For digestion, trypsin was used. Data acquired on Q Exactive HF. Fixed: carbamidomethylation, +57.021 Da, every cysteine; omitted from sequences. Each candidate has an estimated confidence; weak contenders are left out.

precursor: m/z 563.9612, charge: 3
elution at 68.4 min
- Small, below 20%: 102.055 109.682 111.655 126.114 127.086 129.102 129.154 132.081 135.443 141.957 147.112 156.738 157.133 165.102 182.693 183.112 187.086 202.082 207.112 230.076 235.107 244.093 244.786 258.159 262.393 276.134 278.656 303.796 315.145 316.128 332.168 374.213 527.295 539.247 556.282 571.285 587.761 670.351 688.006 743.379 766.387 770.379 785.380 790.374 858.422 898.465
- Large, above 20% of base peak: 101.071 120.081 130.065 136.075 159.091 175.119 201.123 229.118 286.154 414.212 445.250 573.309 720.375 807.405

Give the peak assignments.
m/z 101.071: immonium Q
m/z 120.081: immonium F
m/z 159.091: immonium W
m/z 175.119: y1
m/z 183.112: LS-H2O internal
m/z 201.123: LS internal
m/z 207.112: SF-CO internal
m/z 235.107: SF internal
m/z 244.093: QD internal
m/z 258.159: a2
m/z 276.134: FQ internal
m/z 286.154: b2
m/z 315.145: WQ internal
m/z 374.213: y3
m/z 414.212: b3
m/z 445.250: y4
m/z 527.295: b4
m/z 556.282: y5-NH3
m/z 573.309: y5
m/z 720.375: y6
m/z 770.379: b6
m/z 790.374: y7-NH3
m/z 807.405: y7

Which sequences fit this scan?
#1 VWQLQDLSFQAAQR | 0.99
Probably co-isolated: DLIDVGGFYK [z=2] - y1 147.112, b2 229.118, y5 571.285, y6 670.351, y7 785.380, y8 898.465